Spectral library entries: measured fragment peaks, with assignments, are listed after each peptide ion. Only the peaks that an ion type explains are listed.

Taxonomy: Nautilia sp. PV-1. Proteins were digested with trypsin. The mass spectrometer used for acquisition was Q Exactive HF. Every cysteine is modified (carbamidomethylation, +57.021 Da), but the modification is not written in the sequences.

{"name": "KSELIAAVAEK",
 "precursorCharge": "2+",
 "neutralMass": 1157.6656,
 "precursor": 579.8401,
 "peak_list": [[101.108, 0.029, "a1"], [102.055, 0.072, "imm. E"], [129.102, 1.000, "y1-H2O"], [130.086, 0.235, "y1-NH3"], [147.112, 0.368, "y1"], [171.112, 0.088, "int. AV"], [173.092, 0.030, "int. AE-CO"], [198.123, 0.069, "b2-H2O"], [199.107, 0.064, "b2-NH3"], [201.087, 0.056, "int. AE"], [216.134, 0.119, "b2"], [217.082, 0.105, "int. SE"], [242.149, 0.078, "int. AAV"], [243.133, 0.032, "int. EL"], [256.165, 0.062, "int. IAA"], [258.144, 0.217, "y2-H2O"], [276.154, 0.203, "y2"], [298.212, 0.030, "int. LIA"], [313.186, 0.081, "int. AAVA"], [327.164, 0.029, "b3-H2O"], [330.165, 0.173, "y3-NH3"], [345.176, 0.033, "b3"], [347.192, 0.360, "y3"], [355.233, 0.079, "int. IAAV"], [369.249, 0.065, "int. LIAA"], [371.192, 0.028, "int. AVAE"], [430.265, 0.084, "a4"], [443.248, 0.032, "int. SELI"], [446.258, 0.171, "y4"], [458.259, 0.093, "b4"], [517.296, 0.206, "y5"], [543.349, 0.092, "a5"], [570.833, 0.032, "p-H2O^2"], [571.342, 0.167, "b5"], [588.333, 0.394, "y6"], [642.380, 0.086, "b6"], [684.390, 0.062, "y7-NH3"], [696.392, 0.035, "b7-NH3"], [701.417, 0.350, "y7"], [713.416, 0.243, "b7"], [812.485, 0.157, "b8"], [814.500, 0.184, "y8"], [883.523, 0.079, "b9"], [943.543, 0.280, "y9"], [1012.564, 0.137, "b10"], [1030.576, 0.532, "y10"]]}
Match probability: 99%

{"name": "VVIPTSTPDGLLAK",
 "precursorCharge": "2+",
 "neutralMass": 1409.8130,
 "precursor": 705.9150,
 "peak_list": [[129.102, 0.191, "y1-H2O"], [147.113, 0.209, "y1"], [171.149, 0.485, "a2"], [199.144, 0.982, "b2"], [218.149, 0.058, "y2"], [312.228, 0.051, "b3"], [314.206, 0.351, "y3-NH3"], [501.338, 0.197, "y5"], [550.302, 0.728, "y11^2"], [713.417, 0.408, "y7"], [814.464, 0.075, "y8"], [901.498, 0.440, "y9"], [1002.544, 0.246, "y10"], [1099.598, 1.000, "y11"]]}
Match probability: 99%